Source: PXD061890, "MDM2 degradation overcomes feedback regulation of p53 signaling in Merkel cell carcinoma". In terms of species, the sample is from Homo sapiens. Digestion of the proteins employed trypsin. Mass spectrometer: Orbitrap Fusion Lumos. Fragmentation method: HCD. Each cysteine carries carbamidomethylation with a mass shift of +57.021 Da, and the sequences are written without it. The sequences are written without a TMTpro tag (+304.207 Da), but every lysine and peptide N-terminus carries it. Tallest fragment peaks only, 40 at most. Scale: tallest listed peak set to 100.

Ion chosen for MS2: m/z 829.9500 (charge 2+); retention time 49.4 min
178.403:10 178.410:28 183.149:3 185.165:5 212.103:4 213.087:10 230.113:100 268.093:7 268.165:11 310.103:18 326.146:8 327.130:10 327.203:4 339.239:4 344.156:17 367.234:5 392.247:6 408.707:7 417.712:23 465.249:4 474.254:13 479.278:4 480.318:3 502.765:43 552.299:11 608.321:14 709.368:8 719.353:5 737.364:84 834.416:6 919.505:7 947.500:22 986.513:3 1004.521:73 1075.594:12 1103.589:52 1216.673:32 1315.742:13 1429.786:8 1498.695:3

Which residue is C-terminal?
N (asparagine).

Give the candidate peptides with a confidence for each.
SSEEPLGVLVNPN
Match confidence: very high, 99%
Alternative assignments: nothing close

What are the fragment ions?
mz,ion
212.103,y2-18
213.087,y2-17
230.113,y2
268.165,internal-PLG
326.146,y3-18
327.130,y3-17
327.203,internal-LVN
344.156,y3
367.234,internal-PLGV
392.247,b1
479.278,b2
480.318,internal-PLGVL
608.321,b3
709.368,a4
719.353,b4-18
737.364,b4
834.416,b5
919.505,a6
947.500,b6
986.513,b7-18
1004.521,b7
1075.594,a8
1103.589,b8
1216.673,b9
1315.742,b10
1429.786,b11

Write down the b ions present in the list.
b1, b2, b3, b4, b5, b6, b7, b8, b9, b10 and b11.

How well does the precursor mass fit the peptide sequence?
Compared with the calculated m/z (829.9497), the error amounts to +0.4 ppm.

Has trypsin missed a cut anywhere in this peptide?
None present.

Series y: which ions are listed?
y2 and y3.